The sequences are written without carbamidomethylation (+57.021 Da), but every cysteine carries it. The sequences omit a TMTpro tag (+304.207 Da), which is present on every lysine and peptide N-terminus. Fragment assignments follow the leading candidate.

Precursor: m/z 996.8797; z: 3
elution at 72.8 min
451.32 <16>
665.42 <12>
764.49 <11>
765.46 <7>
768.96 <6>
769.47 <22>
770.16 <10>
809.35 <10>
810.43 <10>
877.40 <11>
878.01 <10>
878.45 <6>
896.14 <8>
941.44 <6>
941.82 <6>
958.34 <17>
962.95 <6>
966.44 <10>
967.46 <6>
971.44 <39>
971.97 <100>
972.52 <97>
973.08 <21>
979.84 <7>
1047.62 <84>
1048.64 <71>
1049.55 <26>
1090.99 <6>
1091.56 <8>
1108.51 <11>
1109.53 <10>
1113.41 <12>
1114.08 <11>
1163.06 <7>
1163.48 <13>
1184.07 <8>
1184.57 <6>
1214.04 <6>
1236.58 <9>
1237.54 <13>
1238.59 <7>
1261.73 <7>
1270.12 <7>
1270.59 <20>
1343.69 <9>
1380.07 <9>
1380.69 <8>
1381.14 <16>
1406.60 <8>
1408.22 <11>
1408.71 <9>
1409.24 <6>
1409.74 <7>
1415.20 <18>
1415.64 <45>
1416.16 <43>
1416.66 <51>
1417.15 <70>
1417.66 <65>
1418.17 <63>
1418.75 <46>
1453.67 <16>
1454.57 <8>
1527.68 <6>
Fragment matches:
y1: 451.32
y3: 665.42
y4: 764.49
y4 M+1: 765.46
y9 2+: 769.47
b5: 809.35
y11 2+: 877.40
y12 2+: 941.44
b12 2+: 971.97
y7: 1047.62
y14 2+: 1090.99
b7: 1108.51
b15 2+: 1113.41
b16 2+: 1163.06
y16 2+: 1184.07
b8: 1236.58
b18 2+: 1270.12
Possible peptides:
  CASGEWLQSEGKPGEVTLK (99%)
Elemental formula: C113[13C]21H217N27[15N]6O40S
Error: -1.2 ppm
Share of listed intensity explained: 26%
Bond coverage: 9 of 18
From protein: Branched-chain-amino-acid aminotransferase (KY5_5691, A0A291QG77)
Species: Streptomyces formicae

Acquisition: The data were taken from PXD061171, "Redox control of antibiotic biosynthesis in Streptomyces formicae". The sample under study is from Streptomyces formicae. The sample: material: whole-cell biomass; medium: SFM agar; time: 5 days growth. Digestion was done with trypsin. Fragmentation by CID; spectra measured on Orbitrap Eclipse. Fragments were measured at unit resolution, so match them within 0.5 m/z.